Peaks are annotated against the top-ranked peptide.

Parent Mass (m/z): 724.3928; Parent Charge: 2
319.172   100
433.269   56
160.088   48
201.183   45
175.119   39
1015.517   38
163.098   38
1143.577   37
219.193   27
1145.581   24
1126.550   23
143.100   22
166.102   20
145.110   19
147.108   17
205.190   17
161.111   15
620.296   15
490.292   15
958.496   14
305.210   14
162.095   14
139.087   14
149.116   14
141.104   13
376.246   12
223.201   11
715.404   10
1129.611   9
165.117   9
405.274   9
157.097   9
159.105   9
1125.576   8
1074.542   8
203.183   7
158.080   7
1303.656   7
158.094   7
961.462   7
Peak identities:
y1-NH3	158.094
y1	175.119
whole tag	305.210
y3	319.172
a1	405.274
b1	433.269
b2	490.292
y6	620.296
b4	715.404
y9	958.496
y10	1015.517
b8	1129.611
Sequence: (+304.21)-QGPQISVDGSR (99%)
Precursor mass error: -1.6 ppm
Intensity explained: 40%
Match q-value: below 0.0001
Organism: Acanthochromis polyacanthus
Observed mass: 1446.771 Da

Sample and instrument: Sample source (organism): Acanthochromis polyacanthus. The proteins had been digested by trypsin. Acquired on Q Exactive HF.